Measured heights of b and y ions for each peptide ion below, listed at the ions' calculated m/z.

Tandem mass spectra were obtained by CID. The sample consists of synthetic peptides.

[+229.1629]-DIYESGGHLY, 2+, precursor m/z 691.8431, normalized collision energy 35
{295.165, 10} "y2"
{345.197, 20} "b1"
{432.224, 20} "y3"
{458.281, 10} "b2"
{544.764, 999} "b8^2"
{546.267, 30} "y5"
{601.306, 420} "b9^2"
{621.345, 20} "b3"
{633.299, 30} "y6"
{750.387, 60} "b4"
{837.419, 20} "b5"
{894.441, 20} "b6"
{951.462, 160} "b7"
{1038.489, 10} "y9"
{1088.521, 40} "b8"

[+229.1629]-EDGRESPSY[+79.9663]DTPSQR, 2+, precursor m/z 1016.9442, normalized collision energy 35
{359.213, 50} "b1"
{473.687, 40} "y7^2"
{474.240, 440} "b2"
{487.262, 160} "y4"
{517.203, 20} "y8^2"
{531.261, 10} "b3"
{544.265, 120} "b8^2"
{588.310, 999} "y5"
{673.767, 10} "y11^2"
{687.362, 70} "b4"
{703.337, 30} "y6"
{723.293, 20} "b10^2"
{773.817, 10} "b11^2"
{780.328, 120} "y13^2"
{816.405, 230} "b5"
{837.841, 60} "y14^2"
{903.437, 140} "b6"
{929.888, 40} "b14^2"
{946.367, 320} "y7"
{1000.490, 170} "b7"
{1033.399, 30} "y8"
{1087.522, 20} "b8"
{1130.451, 100} "y9"
{1217.483, 160} "y10"
{1330.551, 50} "b9"
{1346.526, 40} "y11"
{1445.578, 579} "b10"
{1502.627, 20} "y12"
{1546.626, 20} "b11"
{1559.649, 440} "y13"
{1674.676, 30} "y14"
{1858.769, 30} "b14"

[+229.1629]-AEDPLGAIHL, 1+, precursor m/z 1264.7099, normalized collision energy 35
{430.250, 40} "b2"
{510.303, 20} "y5"
{545.277, 669} "b3"
{642.330, 20} "b4"
{720.440, 799} "y7"
{755.414, 150} "b5"
{812.435, 220} "b6"
{835.467, 80} "y8"
{883.472, 689} "b7"
{964.510, 40} "y9"
{996.556, 999} "b8"
{1133.615, 709} "b9"

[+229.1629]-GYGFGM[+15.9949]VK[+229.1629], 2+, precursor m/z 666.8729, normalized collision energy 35
{287.192, 470} "b1"
{376.276, 999} "y1"
{413.738, 40} "y5^2"
{450.255, 799} "b2"
{475.344, 599} "y2"
{507.276, 470} "b3"
{523.781, 60} "y7^2"
{622.380, 140} "y3"
{654.345, 799} "b4"
{679.401, 360} "y4"
{711.366, 240} "b5"
{826.469, 410} "y5"
{858.402, 440} "b6"
{883.491, 799} "y6"
{957.470, 759} "b7"
{1046.554, 320} "y7"

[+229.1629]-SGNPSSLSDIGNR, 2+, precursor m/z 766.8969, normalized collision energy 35
{289.162, 10} "y2"
{317.202, 30} "b1"
{346.183, 30} "y3"
{374.224, 30} "b2"
{459.267, 989} "y4"
{488.267, 250} "b3"
{574.294, 30} "y5"
{585.319, 20} "b4"
{661.326, 40} "y6"
{672.351, 40} "b5"
{759.383, 30} "b6"
{774.410, 10} "y7"
{861.442, 40} "y8"
{872.468, 60} "b7"
{948.474, 20} "y9"
{959.500, 40} "b8"
{1045.527, 250} "y10"
{1074.526, 999} "b9"
{1159.570, 30} "y11"
{1187.611, 70} "b10"
{1216.592, 60} "y12"
{1244.632, 20} "b11"
{1358.675, 50} "b12"